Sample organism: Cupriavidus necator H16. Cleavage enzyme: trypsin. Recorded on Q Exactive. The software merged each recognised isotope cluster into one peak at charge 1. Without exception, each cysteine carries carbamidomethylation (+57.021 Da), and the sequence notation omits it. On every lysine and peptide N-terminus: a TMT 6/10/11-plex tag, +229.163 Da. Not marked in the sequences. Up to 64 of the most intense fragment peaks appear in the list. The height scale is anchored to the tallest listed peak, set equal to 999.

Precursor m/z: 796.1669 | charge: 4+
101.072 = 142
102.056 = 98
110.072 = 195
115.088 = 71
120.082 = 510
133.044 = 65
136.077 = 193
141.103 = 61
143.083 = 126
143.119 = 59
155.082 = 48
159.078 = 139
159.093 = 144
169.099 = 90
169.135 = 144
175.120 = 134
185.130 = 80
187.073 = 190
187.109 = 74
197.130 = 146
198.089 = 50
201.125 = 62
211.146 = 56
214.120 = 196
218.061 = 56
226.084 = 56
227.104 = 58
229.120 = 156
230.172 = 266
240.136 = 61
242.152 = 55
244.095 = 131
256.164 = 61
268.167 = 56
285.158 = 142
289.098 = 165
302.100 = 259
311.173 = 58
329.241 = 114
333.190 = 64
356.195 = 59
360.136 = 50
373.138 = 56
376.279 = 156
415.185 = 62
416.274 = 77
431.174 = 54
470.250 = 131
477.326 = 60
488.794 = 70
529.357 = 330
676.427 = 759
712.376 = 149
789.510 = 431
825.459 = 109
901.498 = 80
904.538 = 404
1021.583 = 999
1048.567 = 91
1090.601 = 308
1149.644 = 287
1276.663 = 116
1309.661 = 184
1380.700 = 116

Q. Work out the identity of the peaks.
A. 175.12 [y1], 333.19 [y3], 470.25 [y4], 712.38 [y6], 825.46 [y7], 1021.58 [y9], 1149.64 [y11], 1380.70 [y13], 329.24 [b1], 416.27 [b2], 529.36 [b3], 676.43 [b4], 789.51 [b5], 904.54 [b6], 1090.60 [b8], 1276.66 [b10], 115.09 [internal-AA-CO], 141.10 [internal-AP-CO], 143.08 [internal-AA], 159.08 [internal-TG], 169.10 [internal-AP], 169.14 [internal-PV-CO], 185.13 [internal-IA], 187.07 [internal-DA], 197.13 [internal-PV], 201.13 [internal-SL], 214.12 [internal-AAA], 218.06 [internal-CG], 229.12 [internal-ID], 242.15 [internal-QI], 244.10 [internal-DQ], 268.17 [internal-APV], 285.16 [internal-AAAA], 289.10 [internal-ACG], 302.10 [internal-DAD], 360.14 [internal-AACG], 373.14 [internal-DADA], 415.19 [internal-IDAD], 101.07 [imm. Q], 102.06 [imm. E], 110.07 [imm. H], 120.08 [imm. F], 133.04 [imm. C(cam)], 230.17 [tag ion]

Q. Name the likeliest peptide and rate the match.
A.
#1 VSLFIDADADQIAAAAACGAPVIELHTGR (prob. 99%)